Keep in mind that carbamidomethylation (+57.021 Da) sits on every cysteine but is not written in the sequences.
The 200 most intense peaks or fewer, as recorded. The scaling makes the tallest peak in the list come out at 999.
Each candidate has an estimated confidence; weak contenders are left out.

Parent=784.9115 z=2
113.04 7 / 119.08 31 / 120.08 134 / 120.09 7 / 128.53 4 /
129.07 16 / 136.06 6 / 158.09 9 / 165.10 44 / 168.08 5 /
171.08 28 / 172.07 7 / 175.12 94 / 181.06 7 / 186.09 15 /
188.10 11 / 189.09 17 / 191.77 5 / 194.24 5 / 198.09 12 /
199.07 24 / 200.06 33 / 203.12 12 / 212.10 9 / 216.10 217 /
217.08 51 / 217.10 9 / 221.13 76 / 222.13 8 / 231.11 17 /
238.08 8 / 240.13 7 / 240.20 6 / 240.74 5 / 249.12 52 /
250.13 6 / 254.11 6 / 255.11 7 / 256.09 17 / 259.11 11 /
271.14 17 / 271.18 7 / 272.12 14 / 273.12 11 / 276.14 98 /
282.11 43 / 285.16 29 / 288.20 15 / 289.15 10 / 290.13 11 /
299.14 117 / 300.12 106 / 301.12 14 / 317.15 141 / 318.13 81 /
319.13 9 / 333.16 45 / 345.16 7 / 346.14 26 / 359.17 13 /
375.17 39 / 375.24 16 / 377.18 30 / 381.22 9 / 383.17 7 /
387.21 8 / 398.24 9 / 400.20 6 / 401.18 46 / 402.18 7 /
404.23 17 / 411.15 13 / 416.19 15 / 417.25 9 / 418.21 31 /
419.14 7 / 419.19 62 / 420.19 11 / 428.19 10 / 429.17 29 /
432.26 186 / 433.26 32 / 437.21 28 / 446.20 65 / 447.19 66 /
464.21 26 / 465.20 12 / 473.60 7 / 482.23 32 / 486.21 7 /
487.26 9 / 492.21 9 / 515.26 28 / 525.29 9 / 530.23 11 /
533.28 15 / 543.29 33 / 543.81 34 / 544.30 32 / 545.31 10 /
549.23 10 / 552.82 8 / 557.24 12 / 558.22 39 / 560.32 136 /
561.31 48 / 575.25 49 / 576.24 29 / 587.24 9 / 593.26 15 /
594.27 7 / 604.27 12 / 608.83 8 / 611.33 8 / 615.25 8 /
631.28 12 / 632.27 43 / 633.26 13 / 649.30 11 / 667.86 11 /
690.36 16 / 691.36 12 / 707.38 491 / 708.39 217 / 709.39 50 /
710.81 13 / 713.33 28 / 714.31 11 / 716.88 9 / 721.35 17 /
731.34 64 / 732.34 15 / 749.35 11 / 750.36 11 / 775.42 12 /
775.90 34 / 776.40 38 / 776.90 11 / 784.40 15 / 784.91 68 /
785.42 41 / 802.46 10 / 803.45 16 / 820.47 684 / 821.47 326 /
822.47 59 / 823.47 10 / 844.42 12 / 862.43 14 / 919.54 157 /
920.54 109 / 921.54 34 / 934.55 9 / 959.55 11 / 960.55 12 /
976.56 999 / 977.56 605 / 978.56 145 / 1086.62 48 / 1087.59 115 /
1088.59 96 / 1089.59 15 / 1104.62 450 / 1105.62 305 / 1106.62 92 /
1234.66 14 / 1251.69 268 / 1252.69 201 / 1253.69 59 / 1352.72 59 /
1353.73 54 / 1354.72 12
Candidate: TN(deam)TFQGVIFQGSIR
How sure: near certain, 99%
Other possibilities: none
Formula: C70H109N19O22
Calculated monoisotopic mass: 1567.7995 Da
Precursor mass error: +5.7 ppm
Intensity explained: 79%
Cleavages seen: 12 of 13
Protein match: Uncharacterized protein KIAA0930 (KIAA0930, Q6ICG6)
Species: Homo sapiens
Precursor neutral mass: 1567.808 Da
Residues the ladder does not order: T1-N2
Annotated peaks:
120.08	immonium F
158.09	y(1)-NH3
175.12	y(1)
186.09	QG internal
189.09	a(2)
199.07	b(2)-H2O
200.06	b(2)-NH3
217.08	b(2)
221.13	TF-CO internal
222.13	TF-CO internal isotope
231.11	TF-H2O internal
249.12	TF internal
250.13	TF internal isotope
255.11	QGS-H2O internal
271.18	y(2)-NH3
273.12	QGS internal
276.14	FQ internal
285.16	QGV internal
288.20	y(2)
290.13	a(3)
300.12	b(3)-H2O
301.12	b(3)-H2O isotope
318.13	b(3)
333.16	FQG internal
375.24	y(3)
398.24	QGVI internal
420.19	FQGS internal
432.26	y(4)
433.26	y(4) isotope
447.19	b(4)-H2O
543.29	y(5)-NH3
543.81	y(10)-H2O++
544.30	y(10)-H2O++ isotope
560.32	y(5)
575.25	b(5)-H2O
593.26	b(5)
632.27	b(6)-H2O
667.86	y(12)-H2O++
690.36	y(6)-NH3
691.36	y(6)-NH3 isotope
707.38	y(6)
708.39	y(6) isotope
709.39	y(6) 2nd isotope
721.35	a(7)
731.34	b(7)-H2O
732.34	b(7)-H2O isotope
749.35	b(7)
775.90	parent-H2O++
776.40	parent-NH3++
776.90	parent-NH3++ isotope
784.91	parent++
802.46	y(7)-H2O
803.45	y(7)-NH3
820.47	y(7)
821.47	y(7) isotope
822.47	y(7) 2nd isotope
823.47	y(7) 3rd isotope
844.42	b(8)-H2O
862.43	b(8)
919.54	y(8)
920.54	y(8) isotope
921.54	y(8) 2nd isotope
976.56	y(9)
977.56	y(9) isotope
978.56	y(9) 2nd isotope
1086.62	y(10)-H2O
1087.59	y(10)-NH3
1088.59	y(10)-NH3 isotope
1089.59	y(10)-NH3 2nd isotope
1104.62	y(10)
1105.62	y(10) isotope
1106.62	y(10) 2nd isotope
1234.66	y(11)-NH3
1251.69	y(11)
1252.69	y(11) isotope
1253.69	y(11) 2nd isotope

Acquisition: The analysed material came from Homo sapiens. The digestion used trypsin. Fragmentation type: HCD.